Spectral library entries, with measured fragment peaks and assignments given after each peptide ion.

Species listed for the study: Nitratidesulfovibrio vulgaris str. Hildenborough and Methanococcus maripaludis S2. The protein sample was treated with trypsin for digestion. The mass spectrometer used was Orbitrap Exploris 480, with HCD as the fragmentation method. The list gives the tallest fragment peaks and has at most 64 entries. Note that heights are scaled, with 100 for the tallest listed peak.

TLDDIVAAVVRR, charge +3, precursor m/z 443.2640
101.071 5
129.103 3
130.087 2
142.123 1
143.118 2
147.113 4
169.134 32
175.120 7 y1
185.165 1
187.145 58 a2
197.129 13 b2-H2O
201.124 1 int LD-CO
215.140 8 b2
218.151 3
229.118 1 int LD
231.062 2 int DD
310.213 2
316.151 1
317.220 2
330.167 1 b3
336.220 3 y6^2+
344.146 6 int LDD
371.194 4
385.755 7 y7^2+
439.256 1
445.278 1
446.282 2
470.261 2
471.265 2
499.811 22 y9^2+
512.327 1 y4-NH3
529.356 1 y4
542.302 1
548.317 2 y10-H2O^2+
548.816 2 y10-NH3^2+
557.325 100 y10^2+
557.408 2
562.316 1
567.319 2
568.319 3
574.321 3
575.324 5
583.369 3 y5-NH3
600.395 2 y5
613.867 14 y11^2+
654.407 6 y6-NH3
667.387 2
671.434 6 y6
687.406 13
688.409 43
738.426 1
753.477 4 y7-NH3
770.504 3 y7
786.477 3
787.478 20
939.535 2
957.540 1
Certainty: 99%

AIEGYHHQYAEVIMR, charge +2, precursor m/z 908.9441
100.988 4
100.997 11
101.044 10
101.053 18
101.109 7
110.071 25 Imm-H
157.134 17 a2
175.119 22 y1
185.129 13 b2
275.126 8 int HH
289.133 6 y2-NH3
306.160 9 y2
358.151 4 int GYH
371.192 9 b4
419.244 12 y3
421.172 6
506.262 11 a5
518.313 18 y4
534.257 6 b5
573.791 18 y9^2+
625.305 4
626.294 4
642.320 50 y10^2+
647.357 9 y5
650.284 15
653.306 4 b6-H2O
671.316 43 b6
699.830 7 b12^2+
700.328 7 b12^2+ M+1
718.394 18 y6
723.850 6 y11^2+
724.354 8 y11^2+ M+1
735.349 4
752.364 37 y12^2+
752.864 39 y12^2+ M+1
780.380 15 a7
781.394 5
807.880 11 y13-H2O^2+
808.377 37 b7
816.884 24 y13^2+
817.386 31 y13^2+ M+1
873.425 6 y14^2+
873.925 8 y14^2+ M+1
881.459 40 y7
891.432 6
899.943 22 precursor-H2O^2+
900.441 39 precursor-NH3^2+
936.435 17 b8
991.509 4 y8-H2O
992.495 9 y8-NH3
1009.515 64 y8
1099.499 8 b9
1146.574 100 y9
1170.531 5 b10
1283.634 29 y10
1299.576 9 b11
1398.648 6 b12
1399.642 7 b12 M+1
1503.710 6 y12
1511.743 4 b13
1512.723 5
1632.770 4 y13
1633.759 4
1643.777 4
Certainty: 99%